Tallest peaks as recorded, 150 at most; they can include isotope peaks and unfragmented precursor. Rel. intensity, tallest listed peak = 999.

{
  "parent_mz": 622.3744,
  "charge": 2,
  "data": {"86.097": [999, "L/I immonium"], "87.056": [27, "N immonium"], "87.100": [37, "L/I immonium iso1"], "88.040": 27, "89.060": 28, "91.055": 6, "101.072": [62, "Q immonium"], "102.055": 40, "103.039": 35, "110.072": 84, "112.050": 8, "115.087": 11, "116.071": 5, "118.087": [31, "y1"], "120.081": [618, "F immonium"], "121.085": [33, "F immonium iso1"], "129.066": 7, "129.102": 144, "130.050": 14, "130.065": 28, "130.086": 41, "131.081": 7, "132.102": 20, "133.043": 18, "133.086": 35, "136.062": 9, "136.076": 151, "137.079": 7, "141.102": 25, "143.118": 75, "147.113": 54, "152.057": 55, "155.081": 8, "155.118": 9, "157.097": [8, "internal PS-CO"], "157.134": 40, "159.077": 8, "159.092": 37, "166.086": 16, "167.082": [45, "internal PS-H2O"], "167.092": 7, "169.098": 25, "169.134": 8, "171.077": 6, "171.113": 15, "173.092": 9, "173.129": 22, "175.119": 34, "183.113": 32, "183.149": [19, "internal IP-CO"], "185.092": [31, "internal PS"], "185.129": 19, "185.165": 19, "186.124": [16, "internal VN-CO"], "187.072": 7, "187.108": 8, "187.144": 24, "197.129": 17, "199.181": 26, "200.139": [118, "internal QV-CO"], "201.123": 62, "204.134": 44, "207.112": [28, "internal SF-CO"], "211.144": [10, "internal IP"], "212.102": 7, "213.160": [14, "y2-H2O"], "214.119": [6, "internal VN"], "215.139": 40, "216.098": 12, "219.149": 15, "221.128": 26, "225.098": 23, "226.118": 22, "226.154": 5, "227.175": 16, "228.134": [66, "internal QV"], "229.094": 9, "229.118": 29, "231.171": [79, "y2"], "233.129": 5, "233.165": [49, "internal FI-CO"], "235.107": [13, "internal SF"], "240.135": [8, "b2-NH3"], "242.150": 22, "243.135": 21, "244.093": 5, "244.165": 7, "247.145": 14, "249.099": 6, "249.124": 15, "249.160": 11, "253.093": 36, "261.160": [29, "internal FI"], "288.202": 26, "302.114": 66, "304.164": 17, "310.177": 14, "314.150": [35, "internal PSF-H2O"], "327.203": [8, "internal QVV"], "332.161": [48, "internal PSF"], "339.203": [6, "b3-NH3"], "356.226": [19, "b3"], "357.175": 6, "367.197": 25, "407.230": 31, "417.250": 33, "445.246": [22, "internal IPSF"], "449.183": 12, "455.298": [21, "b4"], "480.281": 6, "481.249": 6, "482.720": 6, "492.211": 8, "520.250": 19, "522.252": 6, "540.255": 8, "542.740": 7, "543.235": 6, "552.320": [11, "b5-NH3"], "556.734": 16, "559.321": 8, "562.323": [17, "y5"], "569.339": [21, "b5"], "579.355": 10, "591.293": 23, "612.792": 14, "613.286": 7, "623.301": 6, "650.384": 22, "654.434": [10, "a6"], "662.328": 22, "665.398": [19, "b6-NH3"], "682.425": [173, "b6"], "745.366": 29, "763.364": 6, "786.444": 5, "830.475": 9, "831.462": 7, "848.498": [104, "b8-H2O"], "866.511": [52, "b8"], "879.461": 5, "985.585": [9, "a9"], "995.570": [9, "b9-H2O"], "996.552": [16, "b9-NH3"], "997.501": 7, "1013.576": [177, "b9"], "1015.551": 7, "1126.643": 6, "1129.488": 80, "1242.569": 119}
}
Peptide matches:
- KQVVNIPSFIV (prob. 0.99)
Modified residues: none; Molecular formula: C59H98N14O15; Error: +0.5 ppm; Backbone bonds with an ion: 7 of 10; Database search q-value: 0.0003; Protein match: Small ribosomal subunit protein uS4 (Rps9, Q6ZWN5); Location: 139-149; Precursor neutral mass: 1242.734 Da; Termini: one end was not made by the enzyme; Residues the ladder does not order: K1-V3, P7-S8

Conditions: Sample source (organism): Mus musculus. Sample conditions: strain: NOD; material: pancreatic islets. The digesting enzyme was trypsin. Instrument for these spectra: timsTOF. The software merged each recognised isotope cluster into one peak at charge 1.